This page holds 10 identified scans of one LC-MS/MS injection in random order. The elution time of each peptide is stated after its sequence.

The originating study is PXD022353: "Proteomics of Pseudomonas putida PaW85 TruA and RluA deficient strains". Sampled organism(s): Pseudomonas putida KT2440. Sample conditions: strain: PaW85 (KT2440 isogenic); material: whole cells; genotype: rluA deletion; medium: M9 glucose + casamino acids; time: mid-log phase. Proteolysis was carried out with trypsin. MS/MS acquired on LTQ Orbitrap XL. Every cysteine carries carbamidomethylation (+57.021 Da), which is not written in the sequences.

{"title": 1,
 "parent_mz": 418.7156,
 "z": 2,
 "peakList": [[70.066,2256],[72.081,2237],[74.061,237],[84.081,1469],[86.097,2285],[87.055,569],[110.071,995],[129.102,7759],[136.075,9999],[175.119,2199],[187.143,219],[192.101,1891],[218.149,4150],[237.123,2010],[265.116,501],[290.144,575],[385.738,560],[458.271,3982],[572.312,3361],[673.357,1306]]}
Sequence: YTNPSVR (0.98)
Annotation: immonium P = 70.066 | immonium V = 72.081 | immonium T = 74.061 | immonium N = 87.055 | immonium Y = 136.075 | y1 = 175.119 | a2 = 237.123 | b2 = 265.116 | y4 = 458.271 | y5 = 572.312 | y6 = 673.357
tR = 38.7 min

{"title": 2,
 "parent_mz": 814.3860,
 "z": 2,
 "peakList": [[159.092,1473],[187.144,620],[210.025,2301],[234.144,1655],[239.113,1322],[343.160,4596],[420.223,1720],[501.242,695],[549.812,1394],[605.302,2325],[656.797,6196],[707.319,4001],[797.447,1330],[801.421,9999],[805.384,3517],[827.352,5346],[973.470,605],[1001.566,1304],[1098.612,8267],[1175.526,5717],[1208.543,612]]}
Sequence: TLTHSDGDPVGQWSK (0.99)
Annotation: immonium W = 159.092 | a2 = 187.144 | y2 = 234.144 | internal TH = 239.113 | y3 = 420.223 | y5 = 605.302 | y12^2 = 656.797 | y13^2 = 707.319 | y7 = 801.421 | p-H2O^2 = 805.384 | b8 = 827.352 | y9 = 973.470 | y11 = 1175.526 | b12 = 1208.543
tR = 85.7 min

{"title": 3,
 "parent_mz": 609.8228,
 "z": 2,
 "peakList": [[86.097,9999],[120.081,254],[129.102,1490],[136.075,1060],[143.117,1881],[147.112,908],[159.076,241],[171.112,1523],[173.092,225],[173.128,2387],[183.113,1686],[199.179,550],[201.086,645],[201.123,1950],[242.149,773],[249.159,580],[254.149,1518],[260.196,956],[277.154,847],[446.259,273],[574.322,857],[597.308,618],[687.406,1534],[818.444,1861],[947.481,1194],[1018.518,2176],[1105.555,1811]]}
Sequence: LSAEMLQADLK (0.99)
Annotation: immonium L/I = 86.097 | y1-H2O = 129.102 | y1 = 147.112 | internal SA = 159.076 | internal AE-CO = 173.092 | a2 = 173.128 | b2-H2O = 183.113 | internal AE = 201.086 | b2 = 201.123 | internal LQ = 242.149 | b3-H2O = 254.149 | y2 = 260.196 | y4 = 446.259 | y5 = 574.322 | y6 = 687.406 | y7 = 818.444 | y8 = 947.481 | y9 = 1018.518 | y10 = 1105.555
tR = 140.3 min

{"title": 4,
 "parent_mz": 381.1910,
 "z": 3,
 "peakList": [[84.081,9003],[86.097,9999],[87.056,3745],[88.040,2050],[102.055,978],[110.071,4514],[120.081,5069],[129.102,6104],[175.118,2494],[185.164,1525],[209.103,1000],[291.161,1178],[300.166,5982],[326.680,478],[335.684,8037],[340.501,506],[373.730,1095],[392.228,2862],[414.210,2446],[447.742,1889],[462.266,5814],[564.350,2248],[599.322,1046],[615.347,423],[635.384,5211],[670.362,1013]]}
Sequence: NDELAHSSIR (0.99)
Annotation: immonium L/I = 86.097 | a1 = 87.056 | immonium D = 88.040 | immonium E = 102.055 | immonium H = 110.071 | y1 = 175.118 | internal AH = 209.103 | y5-H2O^2 = 291.161 | y5^2 = 300.166 | y6-H2O^2 = 326.680 | y6^2 = 335.684 | y7^2 = 392.228 | y8-H2O^2 = 447.742 | y4 = 462.266 | y5 = 599.322 | y6 = 670.362
tR = 44.7 min

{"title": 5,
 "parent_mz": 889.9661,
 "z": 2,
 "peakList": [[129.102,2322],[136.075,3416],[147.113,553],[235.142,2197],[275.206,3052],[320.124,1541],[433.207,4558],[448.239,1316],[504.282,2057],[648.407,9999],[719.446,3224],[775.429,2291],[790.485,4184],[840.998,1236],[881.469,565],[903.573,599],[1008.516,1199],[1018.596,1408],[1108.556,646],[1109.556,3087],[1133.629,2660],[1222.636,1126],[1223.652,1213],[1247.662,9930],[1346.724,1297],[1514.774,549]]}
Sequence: LGFDVNDDIAAPYIKK (0.99)
Annotation: y1-H2O = 129.102 | immonium Y = 136.075 | y1 = 147.113 | y2 = 275.206 | internal GFD = 320.124 | b4 = 433.207 | y5 = 648.407 | y6 = 719.446 | y7 = 790.485 | p-NH3^2 = 881.469 | y8 = 903.573 | y9 = 1018.596 | y10 = 1133.629 | y11 = 1247.662 | y12 = 1346.724
tR = 162.7 min

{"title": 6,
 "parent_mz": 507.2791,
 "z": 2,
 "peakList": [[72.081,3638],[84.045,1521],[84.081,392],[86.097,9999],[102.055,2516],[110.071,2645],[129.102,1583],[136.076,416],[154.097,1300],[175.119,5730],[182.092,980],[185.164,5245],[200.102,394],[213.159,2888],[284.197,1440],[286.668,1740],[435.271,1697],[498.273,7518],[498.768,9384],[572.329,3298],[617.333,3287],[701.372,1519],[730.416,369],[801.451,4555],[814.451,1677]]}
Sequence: QALEHFIR (0.99)
Annotation: immonium E-H2O = 84.045 | immonium L/I = 86.097 | immonium E = 102.055 | immonium H = 110.071 | y1 = 175.119 | b2-H2O = 182.092 | b2 = 200.102 | y4^2 = 286.668 | y3 = 435.271 | p-H2O^2 = 498.273 | p-NH3^2 = 498.768 | y4 = 572.329 | y5 = 701.372 | y6 = 814.451
Further peaks fit a co-eluting peptide: LVALSAGVQR, 2+, precursor 507.31. Ions: b2 = 213.159 | b3 = 284.197 | y6 = 617.333 | y7 = 730.416 | y8 = 801.451
tR = 86.6 min

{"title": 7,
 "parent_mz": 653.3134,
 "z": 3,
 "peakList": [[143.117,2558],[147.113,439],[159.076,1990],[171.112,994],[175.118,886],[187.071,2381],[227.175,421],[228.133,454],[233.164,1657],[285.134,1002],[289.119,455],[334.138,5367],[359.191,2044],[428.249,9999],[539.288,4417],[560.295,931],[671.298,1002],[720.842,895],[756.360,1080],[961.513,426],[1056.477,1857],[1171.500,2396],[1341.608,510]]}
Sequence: DAFIAVGLDSSEMGHPPSK (0.99)
Annotation: internal AV-CO = 143.117 | y1 = 147.113 | a2 = 159.076 | internal AV = 171.112 | b2 = 187.071 | internal AVG = 228.133 | b3 = 334.138 | y4 = 428.249 | y14^2 = 720.842 | y15^2 = 756.360 | y10 = 1056.477 | y11 = 1171.500 | y13 = 1341.608
tR = 150.0 min

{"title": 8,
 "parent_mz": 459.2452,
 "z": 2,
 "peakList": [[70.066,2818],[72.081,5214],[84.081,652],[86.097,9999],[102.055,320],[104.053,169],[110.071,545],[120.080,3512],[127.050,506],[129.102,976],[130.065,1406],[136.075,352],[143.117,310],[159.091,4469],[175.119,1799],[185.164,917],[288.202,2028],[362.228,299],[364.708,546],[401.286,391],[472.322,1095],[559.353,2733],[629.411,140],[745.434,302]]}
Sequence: GDWSALIR (0.99)
Annotation: immonium L/I = 86.097 | immonium W = 159.091 | y1 = 175.119 | y2 = 288.202 | y6-NH3^2 = 364.708 | y3 = 401.286 | y4 = 472.322 | y5 = 559.353 | y6 = 745.434
tR = 148.9 min

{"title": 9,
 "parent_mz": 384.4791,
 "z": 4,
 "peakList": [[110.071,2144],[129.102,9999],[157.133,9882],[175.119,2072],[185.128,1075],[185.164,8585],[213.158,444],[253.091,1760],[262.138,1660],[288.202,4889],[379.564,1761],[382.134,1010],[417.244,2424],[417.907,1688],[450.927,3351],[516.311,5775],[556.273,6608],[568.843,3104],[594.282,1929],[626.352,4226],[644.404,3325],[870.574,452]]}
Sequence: ALVDHELIKVEIR (0.99)
Annotation: immonium H = 110.071 | a2 = 157.133 | y1 = 175.119 | b2 = 185.128 | internal LV-CO = 185.164 | internal LV = 213.158 | internal DH = 253.091 | y2 = 288.202 | y9^3 = 379.564 | internal DHE = 382.134 | y3 = 417.244 | y10^3 = 417.907 | y11^3 = 450.927 | y4 = 516.311 | y9^2 = 568.843 | y10^2 = 626.352 | y5 = 644.404 | y7 = 870.574
tR = 126.0 min

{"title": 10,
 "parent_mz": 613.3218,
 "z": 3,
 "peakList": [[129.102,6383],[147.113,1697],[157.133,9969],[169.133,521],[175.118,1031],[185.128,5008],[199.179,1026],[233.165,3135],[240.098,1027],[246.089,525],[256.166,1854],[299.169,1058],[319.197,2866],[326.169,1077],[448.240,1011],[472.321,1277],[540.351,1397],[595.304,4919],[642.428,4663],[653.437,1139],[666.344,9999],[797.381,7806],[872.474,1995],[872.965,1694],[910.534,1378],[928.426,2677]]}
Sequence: LKLNAIEQMMAFETAK (0.99)
Annotation: y1-H2O = 129.102 | y1 = 147.113 | internal AI-CO = 157.133 | b3-H2O^2 = 169.133 | internal AI = 185.128 | internal LNA = 299.169 | y3 = 319.197 | y4 = 448.240 | b5 = 540.351 | y5 = 595.304 | b6 = 653.437 | y6 = 666.344 | y7 = 797.381 | b8 = 910.534 | y8 = 928.426
tR = 202.4 min